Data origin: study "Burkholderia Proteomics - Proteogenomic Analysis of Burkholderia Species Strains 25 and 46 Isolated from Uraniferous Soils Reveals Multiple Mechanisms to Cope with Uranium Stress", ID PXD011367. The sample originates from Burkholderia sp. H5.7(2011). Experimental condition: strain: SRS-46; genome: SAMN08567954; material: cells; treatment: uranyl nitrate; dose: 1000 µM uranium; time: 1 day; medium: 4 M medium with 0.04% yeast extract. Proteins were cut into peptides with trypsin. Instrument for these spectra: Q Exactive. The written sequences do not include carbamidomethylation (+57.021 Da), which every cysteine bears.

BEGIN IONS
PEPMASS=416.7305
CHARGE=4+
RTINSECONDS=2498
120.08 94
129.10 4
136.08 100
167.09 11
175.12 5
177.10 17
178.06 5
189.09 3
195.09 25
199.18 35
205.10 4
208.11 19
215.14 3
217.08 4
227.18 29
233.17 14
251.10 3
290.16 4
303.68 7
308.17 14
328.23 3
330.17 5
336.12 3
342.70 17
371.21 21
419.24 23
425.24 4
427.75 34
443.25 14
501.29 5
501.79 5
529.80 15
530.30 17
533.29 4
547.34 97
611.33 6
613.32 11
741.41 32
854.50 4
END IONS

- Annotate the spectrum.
  - 120.08: immonium F
- 129.10: y1-H2O
- 136.08: immonium Y
- 167.09: internal GH-CO
- 177.10: internal GF-CO
- 189.09: internal TD-CO
- 195.09: internal GH
- 199.18: a2
- 205.10: internal GF
- 215.14: internal LT
- 217.08: internal TD
- 227.18: b2
- 308.17: internal IGH
- 328.23: b3
- 336.12: internal DYG
- 342.70: y5^2
- 371.21: y6^2
- 419.24: y7-NH3^2
- 425.24: b4-H2O
- 427.75: y7^2
- 443.25: b4
- 501.29: y8^2
- 501.79: y8^2 isotope
- 529.80: y9^2
- 530.30: y4-NH3
- 547.34: y4
- 611.33: y10^2
- 741.41: y6
- 854.50: y7

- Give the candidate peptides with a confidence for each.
  1. ILTDYGFIGHPFRK | firm, 99%